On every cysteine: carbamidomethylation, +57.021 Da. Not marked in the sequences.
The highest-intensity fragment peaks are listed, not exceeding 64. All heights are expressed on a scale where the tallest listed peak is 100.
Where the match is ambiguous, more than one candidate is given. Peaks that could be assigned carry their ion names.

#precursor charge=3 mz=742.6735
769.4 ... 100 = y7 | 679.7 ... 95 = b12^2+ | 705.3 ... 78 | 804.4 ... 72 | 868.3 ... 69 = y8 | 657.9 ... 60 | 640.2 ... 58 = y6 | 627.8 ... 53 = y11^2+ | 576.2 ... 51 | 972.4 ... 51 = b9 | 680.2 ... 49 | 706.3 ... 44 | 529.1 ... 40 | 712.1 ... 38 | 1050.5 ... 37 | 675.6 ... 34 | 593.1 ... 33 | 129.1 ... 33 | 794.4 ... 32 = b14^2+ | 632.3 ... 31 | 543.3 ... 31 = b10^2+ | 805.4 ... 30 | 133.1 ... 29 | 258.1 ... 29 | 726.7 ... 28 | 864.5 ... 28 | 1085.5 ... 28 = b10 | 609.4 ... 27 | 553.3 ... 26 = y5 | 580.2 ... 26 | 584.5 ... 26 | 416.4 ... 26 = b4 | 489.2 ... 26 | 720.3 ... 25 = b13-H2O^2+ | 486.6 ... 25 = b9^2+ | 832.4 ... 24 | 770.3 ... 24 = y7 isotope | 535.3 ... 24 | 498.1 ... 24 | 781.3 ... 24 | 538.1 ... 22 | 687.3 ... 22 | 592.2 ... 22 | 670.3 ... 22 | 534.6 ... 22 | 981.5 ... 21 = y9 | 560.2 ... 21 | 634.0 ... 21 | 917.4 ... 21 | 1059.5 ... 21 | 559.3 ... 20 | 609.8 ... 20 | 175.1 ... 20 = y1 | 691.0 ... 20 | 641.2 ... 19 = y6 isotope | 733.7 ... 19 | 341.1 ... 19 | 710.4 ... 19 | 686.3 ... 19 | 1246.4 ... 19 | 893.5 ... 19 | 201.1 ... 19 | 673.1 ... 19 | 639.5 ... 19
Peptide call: TADKPESQDLCLVESSGSM(ox)R (90%)
Mods: oxidation on M19
Calculated mass: 2224.9940 Da
Mass error: +2.1 ppm
Bonds covered: 9 of 19
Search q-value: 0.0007
Taxon: Trichodesmium erythraeum
Observed mass: 2224.999 Da
Order not fixed by the main ion series: T1-K4, P5-D9, S16-M19

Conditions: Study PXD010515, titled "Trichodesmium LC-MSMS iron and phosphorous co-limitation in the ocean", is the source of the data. Biological source: Trichodesmium erythraeum IMS101. Proteins were digested with trypsin. The mass spectrometer used for acquisition was Orbitrap Fusion. Fragment masses are of low resolution, good to about 0.5 m/z.